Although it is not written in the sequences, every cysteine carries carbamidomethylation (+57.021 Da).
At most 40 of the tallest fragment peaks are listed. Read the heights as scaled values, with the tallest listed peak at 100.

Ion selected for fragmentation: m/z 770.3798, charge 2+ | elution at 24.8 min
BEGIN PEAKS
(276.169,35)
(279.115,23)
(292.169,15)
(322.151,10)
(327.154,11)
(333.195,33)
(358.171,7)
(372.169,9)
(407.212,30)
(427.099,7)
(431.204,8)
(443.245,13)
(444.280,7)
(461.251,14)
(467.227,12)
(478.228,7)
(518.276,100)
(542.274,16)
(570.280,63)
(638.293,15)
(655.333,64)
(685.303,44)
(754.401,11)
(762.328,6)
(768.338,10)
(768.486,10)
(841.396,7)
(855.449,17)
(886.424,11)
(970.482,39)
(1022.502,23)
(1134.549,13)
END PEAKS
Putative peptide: MFKYDTVHGQWK (confidence 99%)
Mods: none
Calculated mass: 1538.7340 Da
Precursor error: +7.2 ppm
Explained intensity: 75%
Cleavages seen: 9 of 11
Species: Hordeum vulgare
Neutral mass: 1538.745 Da
Residues whose order the peaks leave open: M1-F2, W11-K12
Annotation: internal-FK 276.169, b2 279.115, internal-KY 292.169, y2 333.195, internal-GQW 372.169, b3 407.212, y3-H2O 443.245, y3 461.251, y4 518.276, b4 570.280, y5 655.333, b5 685.303, y6 754.401, b6-H2O 768.338, y7 855.449, y8 970.482

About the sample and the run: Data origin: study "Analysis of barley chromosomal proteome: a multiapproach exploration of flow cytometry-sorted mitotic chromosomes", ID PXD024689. Taxonomy: Hordeum vulgare. Experimental condition: strain: Morex. The proteins underwent trypsin digestion. Instrument used: maXis.